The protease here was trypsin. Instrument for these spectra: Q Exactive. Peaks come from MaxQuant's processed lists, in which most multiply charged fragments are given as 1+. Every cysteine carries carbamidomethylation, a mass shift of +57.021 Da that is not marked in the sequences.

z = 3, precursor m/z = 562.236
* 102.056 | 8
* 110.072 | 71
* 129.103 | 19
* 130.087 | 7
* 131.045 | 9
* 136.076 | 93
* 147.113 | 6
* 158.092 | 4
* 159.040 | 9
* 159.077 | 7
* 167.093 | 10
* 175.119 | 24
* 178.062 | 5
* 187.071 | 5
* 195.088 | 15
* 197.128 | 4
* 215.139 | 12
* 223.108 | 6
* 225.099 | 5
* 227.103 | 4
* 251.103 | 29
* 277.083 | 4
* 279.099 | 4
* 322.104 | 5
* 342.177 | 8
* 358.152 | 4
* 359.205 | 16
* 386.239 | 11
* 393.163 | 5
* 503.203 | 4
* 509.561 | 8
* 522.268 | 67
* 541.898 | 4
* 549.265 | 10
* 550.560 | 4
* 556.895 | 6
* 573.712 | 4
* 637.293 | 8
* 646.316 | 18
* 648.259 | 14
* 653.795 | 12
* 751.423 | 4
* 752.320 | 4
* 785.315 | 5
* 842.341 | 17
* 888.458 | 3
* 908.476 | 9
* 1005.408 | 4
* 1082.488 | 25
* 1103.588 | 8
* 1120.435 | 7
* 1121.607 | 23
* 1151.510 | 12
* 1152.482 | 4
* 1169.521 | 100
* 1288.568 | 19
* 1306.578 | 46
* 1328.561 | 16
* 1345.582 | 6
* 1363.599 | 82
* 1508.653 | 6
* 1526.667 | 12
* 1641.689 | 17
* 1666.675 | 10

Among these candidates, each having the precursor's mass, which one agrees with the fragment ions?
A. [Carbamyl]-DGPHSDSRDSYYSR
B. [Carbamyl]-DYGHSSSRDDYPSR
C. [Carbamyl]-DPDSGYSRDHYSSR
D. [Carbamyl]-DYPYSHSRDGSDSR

Answer: B
Count of matched b and y ions: 3 for A, 13 for B, 3 for C and 5 for D.

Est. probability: 85%
Fragment ions: y10 at 1169.52 | immonium Y at 136.08 | y12 at 1363.60 | immonium H at 110.07 | y4 at 522.27 | y11 at 1306.58 | internal DY-CO at 251.10 | y9 at 1082.49 | y1 at 175.12 | y11-H2O at 1288.57 | y3 at 359.21 | internal GH at 195.09 | y11 2+ at 653.80 | y13 at 1526.67 | y10-H2O at 1151.51 | internal GH-CO at 167.09 | a1 at 131.05 | b1 at 159.04 | y5 at 637.29 | y13 3+ at 509.56 | y3-NH3 at 342.18 | y13-H2O at 1508.65 | y12-H2O at 1345.58 | b2 at 322.10 | internal HS at 225.10 | y1-NH3 at 158.09 | internal YGH at 358.15 | y6 at 752.32 | internal DY at 279.10 | b10-NH3 2+ at 573.71